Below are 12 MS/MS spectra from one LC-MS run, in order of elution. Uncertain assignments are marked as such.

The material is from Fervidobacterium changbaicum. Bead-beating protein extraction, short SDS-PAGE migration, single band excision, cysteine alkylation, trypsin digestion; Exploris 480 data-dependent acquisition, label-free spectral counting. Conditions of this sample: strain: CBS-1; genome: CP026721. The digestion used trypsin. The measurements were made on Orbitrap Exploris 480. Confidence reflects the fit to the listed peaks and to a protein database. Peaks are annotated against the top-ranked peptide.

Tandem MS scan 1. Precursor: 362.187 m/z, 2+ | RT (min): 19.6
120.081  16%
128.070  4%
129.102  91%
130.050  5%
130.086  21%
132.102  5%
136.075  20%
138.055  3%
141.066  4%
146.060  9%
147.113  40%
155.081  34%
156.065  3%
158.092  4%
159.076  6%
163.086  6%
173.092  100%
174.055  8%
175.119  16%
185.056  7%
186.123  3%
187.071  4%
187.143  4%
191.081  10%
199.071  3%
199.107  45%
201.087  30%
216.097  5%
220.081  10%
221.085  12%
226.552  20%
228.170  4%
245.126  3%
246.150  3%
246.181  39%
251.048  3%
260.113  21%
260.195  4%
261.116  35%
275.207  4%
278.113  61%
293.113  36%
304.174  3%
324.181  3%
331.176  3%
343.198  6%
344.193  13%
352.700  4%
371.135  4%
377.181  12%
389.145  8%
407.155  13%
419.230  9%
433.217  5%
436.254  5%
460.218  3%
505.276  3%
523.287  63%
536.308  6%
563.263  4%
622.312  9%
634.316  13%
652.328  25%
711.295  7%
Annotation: none
Call: none found

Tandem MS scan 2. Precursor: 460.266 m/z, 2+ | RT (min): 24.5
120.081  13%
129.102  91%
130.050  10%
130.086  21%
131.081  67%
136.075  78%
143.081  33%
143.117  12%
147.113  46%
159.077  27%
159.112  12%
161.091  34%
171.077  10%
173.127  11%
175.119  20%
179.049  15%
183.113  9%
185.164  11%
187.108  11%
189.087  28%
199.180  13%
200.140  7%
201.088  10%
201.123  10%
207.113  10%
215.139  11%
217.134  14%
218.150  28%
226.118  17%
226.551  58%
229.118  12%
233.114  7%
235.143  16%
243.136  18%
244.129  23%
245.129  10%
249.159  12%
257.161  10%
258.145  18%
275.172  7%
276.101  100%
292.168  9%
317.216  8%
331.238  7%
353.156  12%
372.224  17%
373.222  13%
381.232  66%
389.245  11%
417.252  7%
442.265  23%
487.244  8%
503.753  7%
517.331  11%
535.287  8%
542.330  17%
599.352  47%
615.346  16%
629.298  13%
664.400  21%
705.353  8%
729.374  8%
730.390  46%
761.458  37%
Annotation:
147.113	y1 +K
389.245	y3 +IE
517.331	y4 +K
664.400	y5 +F
761.458	y6 +P
381.232	y6++
159.077	b2 +SA
129.102	y1-H2O
130.086	y1-NH3
258.145	y2-H2O
372.224	y6-H2O++
131.081	a2
373.222	internal PFK
120.081	imm F
Call: SAPFKIEK
Posterior probability: 0.80

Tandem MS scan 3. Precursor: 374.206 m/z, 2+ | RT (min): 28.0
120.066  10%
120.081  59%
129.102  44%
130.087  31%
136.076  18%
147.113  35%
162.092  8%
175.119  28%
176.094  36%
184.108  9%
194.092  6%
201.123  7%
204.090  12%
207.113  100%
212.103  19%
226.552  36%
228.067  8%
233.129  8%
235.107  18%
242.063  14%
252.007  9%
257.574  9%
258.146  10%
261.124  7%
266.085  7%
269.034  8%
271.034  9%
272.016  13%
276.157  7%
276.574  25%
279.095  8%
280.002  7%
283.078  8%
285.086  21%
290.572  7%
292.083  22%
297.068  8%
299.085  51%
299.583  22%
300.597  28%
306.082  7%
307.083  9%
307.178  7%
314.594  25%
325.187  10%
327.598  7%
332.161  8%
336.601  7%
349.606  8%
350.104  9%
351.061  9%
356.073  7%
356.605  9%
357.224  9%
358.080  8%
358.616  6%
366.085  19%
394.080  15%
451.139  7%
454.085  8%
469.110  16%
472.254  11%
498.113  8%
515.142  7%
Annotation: none
Call: unassigned

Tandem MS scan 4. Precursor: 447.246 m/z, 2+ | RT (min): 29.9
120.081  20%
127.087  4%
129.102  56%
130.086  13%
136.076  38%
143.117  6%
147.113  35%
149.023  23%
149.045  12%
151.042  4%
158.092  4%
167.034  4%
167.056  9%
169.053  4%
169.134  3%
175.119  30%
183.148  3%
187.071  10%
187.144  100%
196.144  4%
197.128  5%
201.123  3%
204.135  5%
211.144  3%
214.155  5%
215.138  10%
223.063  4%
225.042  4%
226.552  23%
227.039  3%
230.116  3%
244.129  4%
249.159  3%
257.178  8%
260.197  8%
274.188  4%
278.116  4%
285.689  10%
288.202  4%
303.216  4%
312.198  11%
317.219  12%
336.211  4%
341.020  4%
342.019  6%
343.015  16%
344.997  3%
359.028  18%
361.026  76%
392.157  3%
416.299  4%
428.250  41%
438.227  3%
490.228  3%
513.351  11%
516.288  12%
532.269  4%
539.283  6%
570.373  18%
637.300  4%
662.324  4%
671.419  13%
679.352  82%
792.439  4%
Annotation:
175.119	y1 +R
288.202	y2 +L
516.288	y4 +NN
679.352	y5 +Y
792.439	y6 +I
215.138	b2 +TI
158.092	y1-NH3
662.324	y5-NH3
197.128	b2-H2O
187.144	a2
392.157	internal YNN
136.076	imm Y
Call: TIYNNLR
Posterior probability: 0.80

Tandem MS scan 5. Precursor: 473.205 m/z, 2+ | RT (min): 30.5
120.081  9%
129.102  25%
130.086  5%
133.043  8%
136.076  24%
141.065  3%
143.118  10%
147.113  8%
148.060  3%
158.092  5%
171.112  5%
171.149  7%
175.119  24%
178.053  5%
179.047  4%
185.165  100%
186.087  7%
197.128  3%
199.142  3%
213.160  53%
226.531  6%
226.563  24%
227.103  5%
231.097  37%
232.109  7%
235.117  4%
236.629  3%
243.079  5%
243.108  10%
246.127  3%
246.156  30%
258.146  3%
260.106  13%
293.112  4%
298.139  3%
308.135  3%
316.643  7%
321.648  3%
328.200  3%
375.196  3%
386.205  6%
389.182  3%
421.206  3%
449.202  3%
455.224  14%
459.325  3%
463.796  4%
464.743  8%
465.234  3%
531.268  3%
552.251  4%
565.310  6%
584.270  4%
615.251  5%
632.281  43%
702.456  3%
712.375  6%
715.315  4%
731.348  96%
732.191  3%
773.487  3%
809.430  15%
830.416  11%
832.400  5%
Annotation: none
Call: no confident match

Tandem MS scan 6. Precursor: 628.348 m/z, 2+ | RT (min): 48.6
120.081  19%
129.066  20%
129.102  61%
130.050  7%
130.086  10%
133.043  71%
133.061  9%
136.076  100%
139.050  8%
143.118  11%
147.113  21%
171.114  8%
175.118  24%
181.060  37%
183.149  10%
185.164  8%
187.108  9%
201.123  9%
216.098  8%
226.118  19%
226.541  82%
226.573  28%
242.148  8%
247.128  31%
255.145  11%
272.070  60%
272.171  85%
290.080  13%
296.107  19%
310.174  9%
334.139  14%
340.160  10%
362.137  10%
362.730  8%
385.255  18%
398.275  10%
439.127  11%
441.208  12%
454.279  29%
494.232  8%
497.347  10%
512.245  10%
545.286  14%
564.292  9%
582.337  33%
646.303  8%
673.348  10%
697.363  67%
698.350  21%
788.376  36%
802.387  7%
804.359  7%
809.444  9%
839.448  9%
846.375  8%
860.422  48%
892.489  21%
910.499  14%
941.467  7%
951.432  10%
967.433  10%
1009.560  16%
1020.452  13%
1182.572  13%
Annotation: none
Call: not identified

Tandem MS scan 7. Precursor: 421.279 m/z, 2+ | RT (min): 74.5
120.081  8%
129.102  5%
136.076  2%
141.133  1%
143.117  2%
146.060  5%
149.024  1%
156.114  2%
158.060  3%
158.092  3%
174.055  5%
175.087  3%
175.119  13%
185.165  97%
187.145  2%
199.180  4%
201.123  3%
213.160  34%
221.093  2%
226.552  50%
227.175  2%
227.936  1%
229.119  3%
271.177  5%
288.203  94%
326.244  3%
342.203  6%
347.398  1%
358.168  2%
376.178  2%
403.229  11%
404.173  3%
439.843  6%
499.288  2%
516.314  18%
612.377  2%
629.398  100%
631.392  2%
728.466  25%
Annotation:
175.119	y1 +R
288.203	y2 +L
403.229	y3 +D
516.314	y4 +L
629.398	y5 +L
728.466	y6 +V
213.160	b2 +IV
326.244	b3 +L
158.092	y1-NH3
271.177	y2-NH3
499.288	y4-NH3
612.377	y5-NH3
185.165	a2
199.180	internal LL-CO
201.123	internal LD-CO
227.175	internal LL
229.119	internal LD
342.203	internal LLD
Call: IVLLDLR
Posterior probability: 0.95

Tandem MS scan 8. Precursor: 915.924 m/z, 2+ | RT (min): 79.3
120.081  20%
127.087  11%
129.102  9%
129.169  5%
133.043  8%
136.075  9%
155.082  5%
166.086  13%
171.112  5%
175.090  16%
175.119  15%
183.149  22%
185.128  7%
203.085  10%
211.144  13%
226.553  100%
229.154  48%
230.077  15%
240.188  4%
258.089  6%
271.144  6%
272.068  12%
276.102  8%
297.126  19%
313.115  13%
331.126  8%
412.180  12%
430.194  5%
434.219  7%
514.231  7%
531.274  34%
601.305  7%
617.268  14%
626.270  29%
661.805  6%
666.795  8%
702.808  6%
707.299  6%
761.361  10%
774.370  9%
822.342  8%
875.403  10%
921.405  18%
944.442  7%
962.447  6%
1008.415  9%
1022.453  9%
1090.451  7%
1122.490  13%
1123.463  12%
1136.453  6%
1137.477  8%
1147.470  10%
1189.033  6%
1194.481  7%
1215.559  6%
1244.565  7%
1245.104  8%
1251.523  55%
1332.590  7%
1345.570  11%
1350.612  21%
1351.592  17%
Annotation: none
Call: no peptide assigned

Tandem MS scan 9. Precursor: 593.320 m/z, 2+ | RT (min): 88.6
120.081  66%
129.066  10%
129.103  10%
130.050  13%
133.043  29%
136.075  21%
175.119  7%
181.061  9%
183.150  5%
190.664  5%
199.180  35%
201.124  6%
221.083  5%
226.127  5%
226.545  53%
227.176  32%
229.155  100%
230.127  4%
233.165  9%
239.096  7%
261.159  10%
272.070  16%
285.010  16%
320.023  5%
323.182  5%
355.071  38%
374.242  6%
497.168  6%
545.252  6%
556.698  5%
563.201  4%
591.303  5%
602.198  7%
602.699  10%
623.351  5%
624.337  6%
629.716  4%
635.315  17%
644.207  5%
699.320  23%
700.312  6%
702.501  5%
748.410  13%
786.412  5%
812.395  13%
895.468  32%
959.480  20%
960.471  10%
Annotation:
175.119	y1 +R
699.320	y5
812.395	y6 +L
959.480	y7 +F
227.176	b2 +IL
374.242	b3 +F
635.315	y5-CH4SO
895.468	y7-CH4SO
199.180	a2
120.081	imm F
Call: ILFLFEM[Oxidation]TR
Posterior probability: 0.55

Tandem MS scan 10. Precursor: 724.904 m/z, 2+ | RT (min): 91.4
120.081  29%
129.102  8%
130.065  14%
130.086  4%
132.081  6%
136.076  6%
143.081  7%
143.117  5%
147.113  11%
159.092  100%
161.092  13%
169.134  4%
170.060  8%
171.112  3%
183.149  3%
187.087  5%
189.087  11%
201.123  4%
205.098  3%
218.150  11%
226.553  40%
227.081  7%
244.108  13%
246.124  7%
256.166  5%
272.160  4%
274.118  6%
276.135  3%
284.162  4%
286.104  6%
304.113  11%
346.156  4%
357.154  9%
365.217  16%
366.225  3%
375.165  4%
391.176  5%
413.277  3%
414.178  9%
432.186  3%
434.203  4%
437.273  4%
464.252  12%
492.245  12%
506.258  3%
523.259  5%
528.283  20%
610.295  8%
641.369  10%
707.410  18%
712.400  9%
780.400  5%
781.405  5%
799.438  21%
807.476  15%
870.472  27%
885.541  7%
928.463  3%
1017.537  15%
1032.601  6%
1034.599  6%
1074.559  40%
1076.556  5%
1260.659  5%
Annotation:
147.113	y1 +K
885.541	y8
1032.601	y9 +F
189.087	b2 +TS
304.113	b3 +D
129.102	y1-H2O
130.086	y1-NH3
286.104	b3-H2O
161.092	a2
120.081	imm F
Call: TSDLFGVEQIVLK
Posterior probability: 0.70
Apparently also in the isolation window: TSWGFASAIYFAK, 2+, precursor 724.86. Ions: y2 218.150, y3 365.217, b3 375.165, b4 432.186, y4 528.283, y5 641.369, y6 712.400, y7 799.438, y8 870.472, y9 1017.537, y10 1074.559

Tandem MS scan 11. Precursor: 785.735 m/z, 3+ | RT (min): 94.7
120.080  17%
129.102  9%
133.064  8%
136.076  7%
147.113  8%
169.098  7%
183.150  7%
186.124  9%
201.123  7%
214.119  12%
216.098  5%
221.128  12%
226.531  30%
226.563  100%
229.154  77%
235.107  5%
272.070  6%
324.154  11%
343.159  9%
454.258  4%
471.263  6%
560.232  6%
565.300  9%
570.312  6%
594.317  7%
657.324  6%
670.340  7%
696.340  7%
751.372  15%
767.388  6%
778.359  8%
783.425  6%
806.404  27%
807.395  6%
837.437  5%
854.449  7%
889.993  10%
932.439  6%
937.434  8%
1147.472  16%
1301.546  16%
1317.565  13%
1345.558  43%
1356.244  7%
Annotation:
147.113	y1 +K
594.317	y5
806.404	y7 +PD
937.434	y8 +M
751.372	y13++
214.119	b2 +NV
343.159	b3 +E
670.340	b6 +VDL
783.425	b7 +I
854.449	b8 +A
129.102	y1-H2O
837.437	b8-NH3
186.124	a2
324.154	internal PPE
565.300	internal PPELQ
696.340	internal PPELQM
136.076	imm Y
Call: NVEVDLIAPPELQMPDGYVQK
Posterior probability: 0.90

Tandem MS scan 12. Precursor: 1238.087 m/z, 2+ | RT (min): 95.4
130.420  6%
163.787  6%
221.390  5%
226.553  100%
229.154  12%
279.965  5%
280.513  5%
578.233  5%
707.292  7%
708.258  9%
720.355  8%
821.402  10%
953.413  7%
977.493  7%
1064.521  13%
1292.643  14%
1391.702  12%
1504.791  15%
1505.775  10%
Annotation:
720.355	y7
821.402	y8 +T
977.493	y10 +GV
1064.521	y11 +S
1292.643	y13 +DL
1391.702	y14 +V
1504.791	y15 +I
708.258	b6-NH3
Call: EGYNNFM[Oxidation]VIVDLSGVTGAQDTTK
Posterior probability: 0.90